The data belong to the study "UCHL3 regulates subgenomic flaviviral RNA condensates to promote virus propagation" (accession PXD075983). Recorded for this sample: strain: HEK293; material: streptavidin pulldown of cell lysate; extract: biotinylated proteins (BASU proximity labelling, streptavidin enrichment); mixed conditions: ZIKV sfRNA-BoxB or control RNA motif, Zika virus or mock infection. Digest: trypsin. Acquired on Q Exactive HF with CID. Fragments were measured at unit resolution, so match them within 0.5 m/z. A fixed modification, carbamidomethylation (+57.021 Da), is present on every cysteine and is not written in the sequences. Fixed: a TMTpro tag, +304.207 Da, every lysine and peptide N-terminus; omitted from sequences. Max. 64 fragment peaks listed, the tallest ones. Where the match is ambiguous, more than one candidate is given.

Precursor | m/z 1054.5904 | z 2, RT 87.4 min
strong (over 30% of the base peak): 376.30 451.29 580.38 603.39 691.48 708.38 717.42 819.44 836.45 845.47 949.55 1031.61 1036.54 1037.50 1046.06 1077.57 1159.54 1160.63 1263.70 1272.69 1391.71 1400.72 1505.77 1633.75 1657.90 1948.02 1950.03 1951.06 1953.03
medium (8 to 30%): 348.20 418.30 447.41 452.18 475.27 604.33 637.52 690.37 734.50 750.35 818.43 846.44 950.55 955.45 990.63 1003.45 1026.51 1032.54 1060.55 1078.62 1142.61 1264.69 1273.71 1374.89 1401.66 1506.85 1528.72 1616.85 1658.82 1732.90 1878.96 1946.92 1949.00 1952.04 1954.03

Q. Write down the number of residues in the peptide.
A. Length: 12 residues.

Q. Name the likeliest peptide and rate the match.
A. AVQNQWQLQQEK (99%)

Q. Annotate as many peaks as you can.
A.
* 1159.54 = b7
* 949.55 = y5
* 451.29 = y1
* 1263.70 = y7
* 1272.69 = b8
* 1031.61 = b6
* 836.45 = y4
* 1046.06 = prec-18(2+)
* 1400.72 = b9
* 845.47 = b5
* 708.38 = y3
* 603.39 = b3
* 580.38 = y2
* 1657.90 = b11
* 376.30 = b1
* 717.42 = b4
* 1077.57 = y6
* 819.44 = y4-17
* 1391.71 = y8
* 1633.75 = y10
* 1160.63 = b7 isotope
* 1505.77 = y9
* 475.27 = b2
* 1032.54 = b6 isotope
* 1264.69 = y7 isotope
* 950.55 = y5 isotope
* 1401.66 = b9 isotope
* 846.44 = b5 isotope
* 1658.82 = b11 isotope
* 818.43 = y4-18
* 1616.85 = y10-17
* 1060.55 = y6-17
* 1528.72 = b10
* 1506.85 = y9 isotope
* 1273.71 = b8 isotope
* 1142.61 = b7-17
* 1732.90 = y11
* 348.20 = a1
* 690.37 = y3-18
* 1078.62 = y6 isotope
* 452.18 = y1 isotope
* 447.41 = a2
* 604.33 = b3 isotope

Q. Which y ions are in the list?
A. y1, y2, y3, y4, y5, y6, y7, y8, y9, y10 and y11.

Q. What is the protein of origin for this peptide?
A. Outer kinetochore KNL1 complex subunit ZWINT (ZWINT, O95229), residues 151 to 162.